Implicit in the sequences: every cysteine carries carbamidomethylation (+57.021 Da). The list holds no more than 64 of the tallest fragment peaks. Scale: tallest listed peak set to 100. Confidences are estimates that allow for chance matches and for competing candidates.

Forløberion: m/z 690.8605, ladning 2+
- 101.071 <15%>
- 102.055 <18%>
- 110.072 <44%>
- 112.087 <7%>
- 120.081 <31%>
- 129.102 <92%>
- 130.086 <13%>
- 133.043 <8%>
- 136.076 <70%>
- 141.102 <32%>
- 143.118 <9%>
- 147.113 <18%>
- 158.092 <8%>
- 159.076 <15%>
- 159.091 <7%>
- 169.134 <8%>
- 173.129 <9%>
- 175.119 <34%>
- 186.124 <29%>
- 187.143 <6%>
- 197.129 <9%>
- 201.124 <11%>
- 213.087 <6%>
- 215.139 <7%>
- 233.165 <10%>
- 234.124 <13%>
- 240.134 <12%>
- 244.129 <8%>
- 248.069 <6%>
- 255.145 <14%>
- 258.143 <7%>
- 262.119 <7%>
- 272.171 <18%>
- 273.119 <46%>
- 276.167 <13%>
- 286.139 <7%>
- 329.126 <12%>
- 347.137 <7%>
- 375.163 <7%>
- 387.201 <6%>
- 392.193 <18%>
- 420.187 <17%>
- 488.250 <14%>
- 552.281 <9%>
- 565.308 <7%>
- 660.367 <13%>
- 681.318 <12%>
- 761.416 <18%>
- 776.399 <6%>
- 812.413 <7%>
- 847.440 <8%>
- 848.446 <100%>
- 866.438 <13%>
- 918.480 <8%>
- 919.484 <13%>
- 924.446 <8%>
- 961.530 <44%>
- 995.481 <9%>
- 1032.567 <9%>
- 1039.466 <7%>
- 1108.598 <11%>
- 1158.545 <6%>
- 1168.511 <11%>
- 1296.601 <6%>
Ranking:
  TGNFISTSTSLPR (confidence 99%)
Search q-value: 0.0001
Taxon: Homo sapiens
Order taken from the database: T1-G2, S8-L11
Peak assignments: {"y8": 848.446, "b3": 273.119, "y9": 961.530, "y1": 175.119, "Imm-F": 120.081, "a4": 392.193, "y2": 272.171, "y7": 761.416, "b4": 420.187, "b2": 159.076, "y2-NH3": 255.145, "y6": 660.367, "y10": 1108.598, "y1-NH3": 158.092, "Imm-R-NH3": 112.087}
Probably mixed in: LTIHGDLYYEGKEFETR, 3+, precursor 691.01. Ions: b2 215.139, y2 276.167, y4 552.281, y5 681.318, y7 866.438, y8 995.481, y9 1158.545

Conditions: Origin (species): Homo sapiens. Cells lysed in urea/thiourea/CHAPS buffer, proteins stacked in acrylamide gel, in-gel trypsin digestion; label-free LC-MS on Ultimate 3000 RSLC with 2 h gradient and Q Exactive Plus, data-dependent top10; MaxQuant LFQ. Conditions of this sample: strain: HBLAK; material: cultured cells; genotype: empty vector control; health: benign urothelial; medium: CnT-Prime epithelial culture medium. The peptides result from digestion with trypsin. The spectra were recorded with HCD fragmentation.